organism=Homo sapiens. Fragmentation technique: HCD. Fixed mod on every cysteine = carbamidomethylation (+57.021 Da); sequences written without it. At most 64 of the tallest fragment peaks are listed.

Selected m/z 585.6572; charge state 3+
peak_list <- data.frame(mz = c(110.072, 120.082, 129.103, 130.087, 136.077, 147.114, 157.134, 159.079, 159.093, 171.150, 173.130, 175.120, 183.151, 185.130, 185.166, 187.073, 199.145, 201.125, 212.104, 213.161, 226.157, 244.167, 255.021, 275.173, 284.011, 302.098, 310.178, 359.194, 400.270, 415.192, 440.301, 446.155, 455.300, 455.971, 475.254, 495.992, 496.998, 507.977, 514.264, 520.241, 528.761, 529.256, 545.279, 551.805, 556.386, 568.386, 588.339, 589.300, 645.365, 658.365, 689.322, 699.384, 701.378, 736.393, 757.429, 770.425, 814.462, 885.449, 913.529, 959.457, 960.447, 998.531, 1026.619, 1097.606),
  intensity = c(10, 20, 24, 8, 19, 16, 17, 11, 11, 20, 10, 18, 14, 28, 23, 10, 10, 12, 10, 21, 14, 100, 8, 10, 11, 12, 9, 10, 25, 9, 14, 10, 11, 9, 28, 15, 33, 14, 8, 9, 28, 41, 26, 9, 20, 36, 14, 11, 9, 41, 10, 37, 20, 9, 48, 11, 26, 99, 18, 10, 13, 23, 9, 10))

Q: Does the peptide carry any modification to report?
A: None.

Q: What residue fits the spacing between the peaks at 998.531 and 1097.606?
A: That is a gap of 99.075, so it matches valine (V) (residue mass 99.068).

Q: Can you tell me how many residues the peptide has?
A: It contains 16 residues.

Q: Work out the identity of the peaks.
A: 244.167 -> y2, 885.449 -> b9, 757.429 -> y6, 658.365 -> y5, 699.384 -> b7, 545.279 -> y4, 129.103 -> y1-H2O, 998.531 -> b10, 147.114 -> y1, 440.301 -> b4, 226.157 -> y2-H2O, 302.098 -> internal DAD, 770.425 -> b8, 159.093 -> imm. W, 1097.606 -> b11, 359.194 -> y3, 130.087 -> y1-NH3

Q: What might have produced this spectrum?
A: RIAVGSDADIVIWDPK
Estimated probability: 99%
Runners-up: none found

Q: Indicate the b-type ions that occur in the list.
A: b4, b7, b8, b9, b10 and b11.

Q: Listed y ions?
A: y1, y2, y3, y4, y5 and y6.